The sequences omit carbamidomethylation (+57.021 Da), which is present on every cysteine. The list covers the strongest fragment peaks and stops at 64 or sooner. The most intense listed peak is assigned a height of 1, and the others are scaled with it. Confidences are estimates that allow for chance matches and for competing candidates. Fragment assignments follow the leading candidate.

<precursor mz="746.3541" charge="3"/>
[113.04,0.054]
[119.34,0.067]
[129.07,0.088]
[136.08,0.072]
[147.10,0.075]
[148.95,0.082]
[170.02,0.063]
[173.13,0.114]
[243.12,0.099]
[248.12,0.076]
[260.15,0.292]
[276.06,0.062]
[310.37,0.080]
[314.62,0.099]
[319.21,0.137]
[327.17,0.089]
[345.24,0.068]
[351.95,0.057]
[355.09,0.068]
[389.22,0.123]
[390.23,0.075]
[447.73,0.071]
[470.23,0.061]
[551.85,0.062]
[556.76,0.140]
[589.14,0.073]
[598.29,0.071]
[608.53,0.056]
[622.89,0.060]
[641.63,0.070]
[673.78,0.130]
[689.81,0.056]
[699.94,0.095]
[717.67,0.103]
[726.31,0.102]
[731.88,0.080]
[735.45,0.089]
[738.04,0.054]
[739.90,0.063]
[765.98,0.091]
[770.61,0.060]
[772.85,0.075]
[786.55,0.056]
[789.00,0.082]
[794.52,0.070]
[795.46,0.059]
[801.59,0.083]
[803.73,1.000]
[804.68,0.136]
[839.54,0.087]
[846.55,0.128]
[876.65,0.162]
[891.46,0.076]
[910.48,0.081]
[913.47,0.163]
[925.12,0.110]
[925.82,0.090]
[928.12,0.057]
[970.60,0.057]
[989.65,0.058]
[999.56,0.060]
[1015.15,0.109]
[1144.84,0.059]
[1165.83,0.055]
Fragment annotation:
y1 +K: 147.10
y14^2: 803.73
y17^2 +SGV: 925.12
b3 +MQE: 389.22
b9: 913.47
y1-H2O: 129.07
b2-NH3 or y2-NH3: 243.12
y2 or b2: 260.15
Peptide candidates:
#1 MQESGVPPSFDEMKDALDLK [90%]
Modified residues: none; Calculated mass: 2236.0392 Da; Mass error: +0.6 ppm; Explained intensity: 30%; Cleavages seen: 4 of 19; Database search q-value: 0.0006; Stretches of unproven order: M1-E3, S4-V6, P7-S9, F10-L19

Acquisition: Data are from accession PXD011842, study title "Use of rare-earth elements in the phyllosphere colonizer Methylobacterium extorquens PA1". The sample was taken from Methylorubrum extorquens PA1. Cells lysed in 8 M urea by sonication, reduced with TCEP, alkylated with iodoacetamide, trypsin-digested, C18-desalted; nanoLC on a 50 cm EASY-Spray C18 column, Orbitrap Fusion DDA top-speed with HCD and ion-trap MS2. Experimental condition: strain: PA1; material: bacterial cells. The proteins had been digested by trypsin. Instrument: Orbitrap Fusion, HCD. Fragment m/z values are accurate only to about 0.5.